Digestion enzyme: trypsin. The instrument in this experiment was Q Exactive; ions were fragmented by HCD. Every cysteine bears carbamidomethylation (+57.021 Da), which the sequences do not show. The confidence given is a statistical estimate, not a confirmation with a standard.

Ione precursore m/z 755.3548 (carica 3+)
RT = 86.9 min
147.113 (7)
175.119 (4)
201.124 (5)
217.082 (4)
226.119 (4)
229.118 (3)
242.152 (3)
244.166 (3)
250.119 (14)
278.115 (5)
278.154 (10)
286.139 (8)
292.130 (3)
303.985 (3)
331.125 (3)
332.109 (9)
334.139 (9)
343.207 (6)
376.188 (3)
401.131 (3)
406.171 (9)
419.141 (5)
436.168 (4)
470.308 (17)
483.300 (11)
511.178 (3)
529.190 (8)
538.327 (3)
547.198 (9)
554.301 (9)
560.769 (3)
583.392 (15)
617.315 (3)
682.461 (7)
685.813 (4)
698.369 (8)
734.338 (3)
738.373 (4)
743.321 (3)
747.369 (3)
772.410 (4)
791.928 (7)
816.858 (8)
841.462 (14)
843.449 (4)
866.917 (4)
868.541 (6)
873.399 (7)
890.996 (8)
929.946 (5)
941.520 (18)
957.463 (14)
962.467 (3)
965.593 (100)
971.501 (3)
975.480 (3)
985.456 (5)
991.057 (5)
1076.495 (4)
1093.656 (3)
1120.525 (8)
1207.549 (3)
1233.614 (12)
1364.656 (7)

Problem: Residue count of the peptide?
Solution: Its length is 18 residues.

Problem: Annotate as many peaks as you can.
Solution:
* 250.119 = a2
* 406.171 = b3
* 816.858 = y13^2+
* 147.113 = y1
* 873.399 = y14^2+
* 929.946 = y15^2+
* 985.456 = y16-NH3^2+
* 278.115 = b2
* 1076.495 = y9
* 738.373 = y6
* 685.813 = y11^2+
* 743.321 = y12^2+
* 962.467 = y8
* 1207.549 = y10

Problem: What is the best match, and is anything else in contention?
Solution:
#1 NYQLLFDYMNSHSQYNVK (very high)

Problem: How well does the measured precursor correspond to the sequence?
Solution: Against the calculated m/z of 755.3529, the error is +2.5 ppm.

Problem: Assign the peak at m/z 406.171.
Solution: You are looking at b3 at m/z 406.171, which corresponds to the first 3 residues (NYQ), charge 1+.

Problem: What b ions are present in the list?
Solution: b2 and b3.